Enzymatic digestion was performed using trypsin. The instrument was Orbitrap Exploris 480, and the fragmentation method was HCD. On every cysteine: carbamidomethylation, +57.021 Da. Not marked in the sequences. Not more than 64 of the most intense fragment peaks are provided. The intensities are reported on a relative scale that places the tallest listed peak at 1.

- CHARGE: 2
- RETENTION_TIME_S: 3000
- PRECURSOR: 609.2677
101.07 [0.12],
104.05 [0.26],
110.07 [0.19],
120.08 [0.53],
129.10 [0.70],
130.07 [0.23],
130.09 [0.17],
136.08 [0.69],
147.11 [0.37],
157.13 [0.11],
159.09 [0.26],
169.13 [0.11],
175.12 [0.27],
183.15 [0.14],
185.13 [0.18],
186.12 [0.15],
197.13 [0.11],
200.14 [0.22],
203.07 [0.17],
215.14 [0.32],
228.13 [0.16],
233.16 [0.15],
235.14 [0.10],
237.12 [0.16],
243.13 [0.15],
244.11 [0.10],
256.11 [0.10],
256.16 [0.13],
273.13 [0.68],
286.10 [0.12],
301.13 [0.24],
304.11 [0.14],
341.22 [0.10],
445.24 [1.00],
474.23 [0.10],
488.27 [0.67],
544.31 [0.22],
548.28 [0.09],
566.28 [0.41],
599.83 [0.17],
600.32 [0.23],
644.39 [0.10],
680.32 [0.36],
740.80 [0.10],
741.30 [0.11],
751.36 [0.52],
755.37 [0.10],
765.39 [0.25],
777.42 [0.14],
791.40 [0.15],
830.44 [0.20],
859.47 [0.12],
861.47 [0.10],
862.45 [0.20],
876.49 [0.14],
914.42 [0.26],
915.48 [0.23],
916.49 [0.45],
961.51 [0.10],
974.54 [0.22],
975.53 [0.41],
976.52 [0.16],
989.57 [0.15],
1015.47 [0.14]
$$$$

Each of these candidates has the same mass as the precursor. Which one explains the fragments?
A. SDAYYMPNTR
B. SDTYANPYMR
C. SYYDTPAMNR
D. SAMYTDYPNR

Answer: B
Counting the matched b and y ions gives 3 for A, 8 for B, 1 for C and 1 for D.

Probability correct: 0.99
Peak annotations:
* 104.05 = M immonium
* 136.08 = Y immonium
* 175.12 = y1
* 203.07 = b2
* 286.10 = b3-H2O
* 304.11 = b3
* 566.28 = y4
* 680.32 = y5
* 751.36 = y6
* 914.42 = y7
* 1015.47 = y8